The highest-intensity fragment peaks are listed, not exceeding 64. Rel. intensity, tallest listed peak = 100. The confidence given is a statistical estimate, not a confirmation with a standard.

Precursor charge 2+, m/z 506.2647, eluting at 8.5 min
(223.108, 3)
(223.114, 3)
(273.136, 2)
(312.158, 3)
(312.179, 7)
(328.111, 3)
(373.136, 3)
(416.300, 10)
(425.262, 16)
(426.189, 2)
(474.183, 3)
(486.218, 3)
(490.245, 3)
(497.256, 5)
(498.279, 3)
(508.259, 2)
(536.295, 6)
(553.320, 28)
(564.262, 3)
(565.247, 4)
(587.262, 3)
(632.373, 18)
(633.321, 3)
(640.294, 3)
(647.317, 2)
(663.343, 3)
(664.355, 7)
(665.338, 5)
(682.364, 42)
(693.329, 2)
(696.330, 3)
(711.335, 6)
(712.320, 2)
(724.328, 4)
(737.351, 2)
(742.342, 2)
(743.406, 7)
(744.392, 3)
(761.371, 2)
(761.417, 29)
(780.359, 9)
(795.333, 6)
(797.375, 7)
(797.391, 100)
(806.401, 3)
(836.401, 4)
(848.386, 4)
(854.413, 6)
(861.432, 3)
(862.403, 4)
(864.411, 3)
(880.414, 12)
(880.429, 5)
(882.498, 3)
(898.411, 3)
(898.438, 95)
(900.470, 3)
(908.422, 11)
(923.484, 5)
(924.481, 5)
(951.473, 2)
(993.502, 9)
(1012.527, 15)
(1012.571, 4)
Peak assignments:
ion	m/z
b3-H2O+	312.158
y2+	312.179
int. DEQ	373.136
y3+	425.262
int. TDEQ	474.183
int. DEQL	486.218
parent-H2O++	497.256
y4-NH3+	536.295
y4+	553.320
b5+	587.262
y5-H2O+	664.355
y5-NH3+	665.338
y5+	682.364
y6-NH3+	780.359
y6+	797.391
y7-H2O+	880.429
y7+	898.438
Rank 1: LTDEQLHR
Match probability: 99%
Next best: none
Modifications: none
Precursor mass error: +0.3 ppm
Backbone bonds with an ion: 6 of 7
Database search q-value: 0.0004
Observed mass: 1010.515 Da
Order taken from the database: H7-R8

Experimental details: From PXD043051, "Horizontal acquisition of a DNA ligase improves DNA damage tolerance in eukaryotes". Material from Adineta vaga was analysed. Conditions of this sample: material: whole animal soluble protein extract. Protein digestion was performed with trypsin. Acquired on timsTOF Pro.